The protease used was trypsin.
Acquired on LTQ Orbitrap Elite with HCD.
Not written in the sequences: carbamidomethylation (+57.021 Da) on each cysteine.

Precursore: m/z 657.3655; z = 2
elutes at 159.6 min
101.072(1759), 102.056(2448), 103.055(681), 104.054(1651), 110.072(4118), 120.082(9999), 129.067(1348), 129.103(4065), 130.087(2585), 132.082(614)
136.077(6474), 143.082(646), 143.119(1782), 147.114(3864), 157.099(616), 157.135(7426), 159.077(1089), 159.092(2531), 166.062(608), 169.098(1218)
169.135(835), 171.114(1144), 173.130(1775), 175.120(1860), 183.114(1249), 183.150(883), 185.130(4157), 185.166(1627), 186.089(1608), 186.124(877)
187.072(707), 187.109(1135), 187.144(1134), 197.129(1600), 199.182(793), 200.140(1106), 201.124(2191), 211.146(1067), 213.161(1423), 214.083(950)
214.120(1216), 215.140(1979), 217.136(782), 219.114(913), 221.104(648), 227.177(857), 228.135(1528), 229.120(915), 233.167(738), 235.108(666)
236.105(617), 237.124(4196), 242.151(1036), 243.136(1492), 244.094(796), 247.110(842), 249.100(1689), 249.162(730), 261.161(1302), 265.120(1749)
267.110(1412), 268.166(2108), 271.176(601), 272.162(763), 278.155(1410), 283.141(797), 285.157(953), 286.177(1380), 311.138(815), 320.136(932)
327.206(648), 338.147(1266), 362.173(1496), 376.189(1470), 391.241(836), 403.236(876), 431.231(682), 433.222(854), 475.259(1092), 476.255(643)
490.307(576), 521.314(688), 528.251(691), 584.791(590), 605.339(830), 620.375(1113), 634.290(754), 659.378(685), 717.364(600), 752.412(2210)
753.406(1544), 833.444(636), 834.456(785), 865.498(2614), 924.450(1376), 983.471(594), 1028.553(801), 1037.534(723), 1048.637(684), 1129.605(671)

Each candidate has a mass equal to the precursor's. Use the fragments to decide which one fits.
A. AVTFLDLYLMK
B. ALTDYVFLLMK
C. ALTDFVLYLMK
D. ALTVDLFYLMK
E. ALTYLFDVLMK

Option E: ALTYLFDVLMK. Matched ions (b and y): 5 for A, 7 for B, 7 for C, 7 for D and 11 for E.

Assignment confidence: very high
Assigned peaks: 147.114 = y1, 278.155 = y2, 391.241 = y3, 490.307 = y4, 605.339 = y5, 752.412 = y6, 865.498 = y7, 1028.553 = y8, 1129.605 = y9, 185.130 = b2, 286.177 = b3, 129.103 = y1-H2O, 130.087 = y1-NH3, 268.166 = b3-H2O, 431.231 = b4-H2O, 157.135 = a2, 362.173 = int FDV, 376.189 = int LFD, 475.259 = int LFDV, 104.054 = immonium M, 120.082 = immonium F, 136.077 = immonium Y